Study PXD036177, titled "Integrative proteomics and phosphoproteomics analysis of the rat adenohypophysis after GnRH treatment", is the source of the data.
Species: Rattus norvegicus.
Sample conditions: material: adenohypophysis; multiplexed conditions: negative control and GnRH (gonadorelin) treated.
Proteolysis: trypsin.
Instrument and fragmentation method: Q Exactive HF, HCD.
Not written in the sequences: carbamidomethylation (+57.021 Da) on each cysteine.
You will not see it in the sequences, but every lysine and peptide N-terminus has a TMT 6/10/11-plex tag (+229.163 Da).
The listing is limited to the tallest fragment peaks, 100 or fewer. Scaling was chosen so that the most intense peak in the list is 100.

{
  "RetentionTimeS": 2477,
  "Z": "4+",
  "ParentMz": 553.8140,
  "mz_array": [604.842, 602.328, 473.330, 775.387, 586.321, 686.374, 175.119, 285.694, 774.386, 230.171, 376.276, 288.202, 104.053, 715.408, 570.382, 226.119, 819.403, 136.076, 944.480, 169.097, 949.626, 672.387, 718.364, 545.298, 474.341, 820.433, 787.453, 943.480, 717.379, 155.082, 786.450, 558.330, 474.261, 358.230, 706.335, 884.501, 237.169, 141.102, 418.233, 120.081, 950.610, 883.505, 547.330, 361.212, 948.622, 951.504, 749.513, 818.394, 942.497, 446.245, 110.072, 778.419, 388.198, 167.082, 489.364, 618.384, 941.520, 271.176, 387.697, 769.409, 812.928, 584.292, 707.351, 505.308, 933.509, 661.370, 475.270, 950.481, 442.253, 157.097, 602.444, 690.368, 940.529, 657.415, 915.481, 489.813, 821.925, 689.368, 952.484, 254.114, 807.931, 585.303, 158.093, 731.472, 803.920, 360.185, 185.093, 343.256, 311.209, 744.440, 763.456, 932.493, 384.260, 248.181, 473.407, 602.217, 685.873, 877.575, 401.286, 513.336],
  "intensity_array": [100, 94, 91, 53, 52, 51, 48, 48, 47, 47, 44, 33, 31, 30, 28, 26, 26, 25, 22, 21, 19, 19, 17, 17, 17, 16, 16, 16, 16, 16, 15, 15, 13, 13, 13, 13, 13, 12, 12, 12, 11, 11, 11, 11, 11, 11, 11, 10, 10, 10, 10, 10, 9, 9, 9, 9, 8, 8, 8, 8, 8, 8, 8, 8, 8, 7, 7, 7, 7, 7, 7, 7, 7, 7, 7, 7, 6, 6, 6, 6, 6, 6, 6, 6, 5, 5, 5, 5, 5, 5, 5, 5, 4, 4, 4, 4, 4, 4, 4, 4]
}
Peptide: MLFKDDYPSSPPK - 0.99
Mods: only the fixed ones | Formula: C94[13C]12H165N18[15N]3O27S | Intensity explained: 34% | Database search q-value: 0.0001 | Source protein: SUMO-conjugating enzyme UBC9 (Ube2i, P63281) | Organism: Rattus norvegicus | Neutral mass: 2211.227 Da
Interpreted peaks: M immonium at 104.053, F immonium at 120.081, Y immonium at 136.076, cleaved tag at 230.171, y(2)²⁺ at 237.169, y(3)²⁺ at 285.694, b(1) at 361.212, y(1) at 376.276, y(2) at 473.330, b(4)²⁺ at 489.813, b(5)²⁺ at 547.330, y(3) at 570.382, b(6)²⁺ at 604.842, y(4) at 657.415, b(7)²⁺ at 686.374, y(5) at 744.440, b(9)-H2O²⁺ at 769.409, b(9)²⁺ at 778.419, b(10)-H2O²⁺ at 812.928, b(10)²⁺ at 821.925
Further peaks fit a co-eluting peptide: MGPAMGPALGAGIER/3 at m/z 552.96, with y(1) at 175.119, b(2) at 418.233, b(4) at 586.321, y(6) at 602.328, y(7) at 715.408, b(6) at 774.386, y(8) at 786.450, y(9) at 883.505, y(10) at 940.529